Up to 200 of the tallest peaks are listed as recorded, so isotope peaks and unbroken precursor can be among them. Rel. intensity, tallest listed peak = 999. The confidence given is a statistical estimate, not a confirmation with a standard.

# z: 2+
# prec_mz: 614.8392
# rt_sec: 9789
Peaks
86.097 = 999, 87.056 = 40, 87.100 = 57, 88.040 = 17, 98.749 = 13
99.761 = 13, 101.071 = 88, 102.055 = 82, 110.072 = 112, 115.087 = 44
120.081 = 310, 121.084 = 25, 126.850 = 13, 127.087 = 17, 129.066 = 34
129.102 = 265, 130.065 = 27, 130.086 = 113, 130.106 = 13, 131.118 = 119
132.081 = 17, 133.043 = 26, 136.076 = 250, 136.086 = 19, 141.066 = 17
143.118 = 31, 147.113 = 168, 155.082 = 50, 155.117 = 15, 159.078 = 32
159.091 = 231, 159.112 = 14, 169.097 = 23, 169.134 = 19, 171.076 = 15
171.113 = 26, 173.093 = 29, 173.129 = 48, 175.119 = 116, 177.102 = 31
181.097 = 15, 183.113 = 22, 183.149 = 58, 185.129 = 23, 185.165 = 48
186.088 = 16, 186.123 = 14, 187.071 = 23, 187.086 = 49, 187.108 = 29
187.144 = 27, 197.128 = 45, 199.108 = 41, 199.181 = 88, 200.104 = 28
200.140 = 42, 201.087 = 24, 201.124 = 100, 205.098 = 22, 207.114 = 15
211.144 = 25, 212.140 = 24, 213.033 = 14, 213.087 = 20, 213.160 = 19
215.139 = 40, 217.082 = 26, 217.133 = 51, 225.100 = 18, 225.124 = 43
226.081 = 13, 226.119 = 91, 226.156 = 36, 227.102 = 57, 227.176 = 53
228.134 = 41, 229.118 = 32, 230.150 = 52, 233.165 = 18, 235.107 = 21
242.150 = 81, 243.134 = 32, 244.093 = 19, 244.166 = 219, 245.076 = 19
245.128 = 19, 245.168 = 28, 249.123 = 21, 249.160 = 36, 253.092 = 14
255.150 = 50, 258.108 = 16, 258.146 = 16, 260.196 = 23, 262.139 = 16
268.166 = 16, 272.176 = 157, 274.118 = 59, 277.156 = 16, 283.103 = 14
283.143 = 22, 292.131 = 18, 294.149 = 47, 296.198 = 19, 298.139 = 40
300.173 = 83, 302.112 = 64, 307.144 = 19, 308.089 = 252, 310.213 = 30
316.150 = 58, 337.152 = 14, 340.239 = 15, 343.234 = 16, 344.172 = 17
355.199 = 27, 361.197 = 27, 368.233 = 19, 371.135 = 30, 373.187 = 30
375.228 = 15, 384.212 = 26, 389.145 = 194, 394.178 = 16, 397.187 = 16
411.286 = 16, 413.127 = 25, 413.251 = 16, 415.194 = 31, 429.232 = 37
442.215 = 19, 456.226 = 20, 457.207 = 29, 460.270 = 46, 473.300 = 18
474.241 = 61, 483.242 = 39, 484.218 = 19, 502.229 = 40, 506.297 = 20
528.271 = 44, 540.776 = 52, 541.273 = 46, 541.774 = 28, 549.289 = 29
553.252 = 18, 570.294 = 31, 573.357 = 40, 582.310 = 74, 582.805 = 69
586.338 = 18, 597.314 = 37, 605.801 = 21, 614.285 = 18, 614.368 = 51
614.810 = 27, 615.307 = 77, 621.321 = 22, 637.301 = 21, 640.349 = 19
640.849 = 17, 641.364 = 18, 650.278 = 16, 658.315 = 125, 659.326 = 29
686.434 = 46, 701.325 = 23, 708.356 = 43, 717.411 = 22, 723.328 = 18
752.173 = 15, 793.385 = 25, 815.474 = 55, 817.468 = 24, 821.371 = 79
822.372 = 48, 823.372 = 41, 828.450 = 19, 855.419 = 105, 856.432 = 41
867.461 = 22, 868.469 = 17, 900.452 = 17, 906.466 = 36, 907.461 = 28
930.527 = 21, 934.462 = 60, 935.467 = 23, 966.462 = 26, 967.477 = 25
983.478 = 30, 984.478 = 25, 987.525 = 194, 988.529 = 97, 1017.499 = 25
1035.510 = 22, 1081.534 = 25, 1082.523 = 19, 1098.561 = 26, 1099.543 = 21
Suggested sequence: LQGDELIVWR [near certain, 99%]
Elemental formula: C56H89N15O16
Theoretical neutral mass: 1227.6612 Da
Intensity explained: 24%
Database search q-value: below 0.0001
Protein match: Uncharacterized protein wu:fi37e09 isoform X1 (wu:fi37e09, A0A8M1RI06)
Organism: Danio rerio
Peak annotations: 86.097 (Imm-L/I); 87.100 (Imm-L/I 13C); 88.040 (Imm-D); 101.071 (Imm-Q); 102.055 (Imm-E); 159.091 (Imm-W); 175.119 (y1); 225.124 (b2-NH3); 242.150 (b2); 344.172 (y2-NH3); 361.197 (y2); 460.270 (y3); 549.289 (y9-H2O++); 573.357 (y4); 686.434 (y5); 815.474 (y6); 987.525 (y8); 988.529 (y8 13C); 1098.561 (y9-NH3)

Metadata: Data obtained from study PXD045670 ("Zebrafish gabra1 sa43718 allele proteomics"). Species sampled: Danio rerio. Protease for the digest: trypsin. These spectra were measured on Q Exactive.